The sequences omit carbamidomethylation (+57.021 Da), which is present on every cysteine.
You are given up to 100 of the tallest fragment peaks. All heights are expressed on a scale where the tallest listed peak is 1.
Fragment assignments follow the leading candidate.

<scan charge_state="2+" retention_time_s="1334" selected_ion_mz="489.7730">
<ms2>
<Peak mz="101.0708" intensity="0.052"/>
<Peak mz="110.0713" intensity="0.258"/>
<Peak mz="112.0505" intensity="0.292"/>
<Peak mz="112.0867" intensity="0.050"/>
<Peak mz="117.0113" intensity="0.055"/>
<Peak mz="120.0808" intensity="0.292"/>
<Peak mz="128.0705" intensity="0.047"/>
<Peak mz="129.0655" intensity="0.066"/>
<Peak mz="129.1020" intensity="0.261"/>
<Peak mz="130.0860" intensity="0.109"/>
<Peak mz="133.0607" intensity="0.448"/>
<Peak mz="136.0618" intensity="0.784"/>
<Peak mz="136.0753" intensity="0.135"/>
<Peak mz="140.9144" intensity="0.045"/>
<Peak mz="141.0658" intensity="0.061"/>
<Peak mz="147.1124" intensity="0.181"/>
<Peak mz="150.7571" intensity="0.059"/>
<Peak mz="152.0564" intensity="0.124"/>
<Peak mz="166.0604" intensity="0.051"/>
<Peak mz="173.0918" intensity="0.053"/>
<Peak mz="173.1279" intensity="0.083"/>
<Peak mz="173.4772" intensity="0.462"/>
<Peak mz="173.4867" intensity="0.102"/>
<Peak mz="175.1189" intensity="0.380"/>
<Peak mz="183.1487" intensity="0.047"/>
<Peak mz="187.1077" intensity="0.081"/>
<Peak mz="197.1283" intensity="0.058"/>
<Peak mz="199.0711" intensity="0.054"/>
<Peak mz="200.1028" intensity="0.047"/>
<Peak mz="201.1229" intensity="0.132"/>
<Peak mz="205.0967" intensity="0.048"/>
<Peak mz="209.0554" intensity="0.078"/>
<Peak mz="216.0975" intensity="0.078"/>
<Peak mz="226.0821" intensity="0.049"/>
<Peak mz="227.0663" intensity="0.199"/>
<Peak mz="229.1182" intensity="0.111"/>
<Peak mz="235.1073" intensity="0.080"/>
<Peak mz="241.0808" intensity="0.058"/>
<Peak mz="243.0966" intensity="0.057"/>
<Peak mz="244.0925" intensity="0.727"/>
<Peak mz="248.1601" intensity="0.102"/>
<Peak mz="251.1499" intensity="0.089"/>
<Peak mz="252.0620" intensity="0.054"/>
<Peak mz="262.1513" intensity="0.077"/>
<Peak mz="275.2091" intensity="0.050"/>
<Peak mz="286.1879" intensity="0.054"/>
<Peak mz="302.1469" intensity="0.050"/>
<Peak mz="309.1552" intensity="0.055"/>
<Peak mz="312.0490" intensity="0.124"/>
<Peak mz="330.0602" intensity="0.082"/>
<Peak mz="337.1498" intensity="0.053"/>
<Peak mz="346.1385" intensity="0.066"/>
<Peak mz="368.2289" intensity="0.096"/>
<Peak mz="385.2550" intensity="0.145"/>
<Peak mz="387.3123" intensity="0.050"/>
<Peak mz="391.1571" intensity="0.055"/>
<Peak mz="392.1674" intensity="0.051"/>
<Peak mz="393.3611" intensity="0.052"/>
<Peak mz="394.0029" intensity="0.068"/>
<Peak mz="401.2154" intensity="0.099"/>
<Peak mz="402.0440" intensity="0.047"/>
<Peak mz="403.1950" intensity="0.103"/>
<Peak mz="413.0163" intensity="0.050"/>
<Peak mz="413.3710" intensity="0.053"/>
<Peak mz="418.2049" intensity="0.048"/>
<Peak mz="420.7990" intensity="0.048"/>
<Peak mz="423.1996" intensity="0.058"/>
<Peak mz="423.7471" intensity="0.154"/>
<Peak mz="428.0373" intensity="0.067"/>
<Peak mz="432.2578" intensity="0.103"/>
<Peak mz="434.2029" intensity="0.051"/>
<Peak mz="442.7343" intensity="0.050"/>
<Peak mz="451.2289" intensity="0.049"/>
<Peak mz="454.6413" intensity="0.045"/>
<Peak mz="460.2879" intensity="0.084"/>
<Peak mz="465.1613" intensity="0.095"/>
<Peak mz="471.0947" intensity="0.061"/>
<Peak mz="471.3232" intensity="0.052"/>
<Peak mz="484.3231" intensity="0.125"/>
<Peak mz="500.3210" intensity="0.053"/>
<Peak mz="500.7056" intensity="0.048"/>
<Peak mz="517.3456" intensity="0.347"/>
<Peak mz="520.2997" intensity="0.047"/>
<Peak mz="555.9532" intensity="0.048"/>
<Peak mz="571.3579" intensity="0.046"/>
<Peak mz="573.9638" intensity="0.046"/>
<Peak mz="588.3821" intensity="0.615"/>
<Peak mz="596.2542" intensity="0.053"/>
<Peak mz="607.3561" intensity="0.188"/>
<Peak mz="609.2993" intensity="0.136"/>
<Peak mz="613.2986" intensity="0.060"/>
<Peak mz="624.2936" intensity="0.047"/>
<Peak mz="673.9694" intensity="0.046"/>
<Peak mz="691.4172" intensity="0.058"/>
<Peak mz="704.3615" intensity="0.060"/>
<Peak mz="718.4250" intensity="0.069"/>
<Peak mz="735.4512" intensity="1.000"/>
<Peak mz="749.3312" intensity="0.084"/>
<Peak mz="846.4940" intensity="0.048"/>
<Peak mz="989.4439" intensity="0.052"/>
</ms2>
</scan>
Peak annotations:
y1+: 147.1124
y4+: 517.3456
y5+: 588.3821
y6+: 735.4512
y6++: 368.2289
y7++: 432.2578
b2+: 244.0925
b3+: 391.1571
y1-H2O+: 129.1020
y1-NH3+: 130.0860
y2-NH3+: 286.1879
y4-NH3+: 500.3210
y5-NH3+: 571.3579
y6-NH3+: 718.4250
y7-NH3++: 423.7471
b2-H2O+: 226.0821
b2-NH3+: 227.0663
a2+: 216.0975
imm(Q): 101.0708
imm(R-NH3): 112.0867
imm(F): 120.0808
Best match: DQFATLRK
Estimated confidence: 98%
Lower-ranked matches: none close
Monoisotopic mass: 977.5294 Da | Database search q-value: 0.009 | Species: Alicyclobacillus acidoterrestris | Neutral mass: 977.531 Da | Order not shown by the fragments: T5-R7

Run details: Sample organism: Alicyclobacillus acidoterrestris. Sample conditions: material: cells; medium: AAM medium. Protease: trypsin. Mass spectrometer: Q Exactive HF. Fragmentation method: HCD.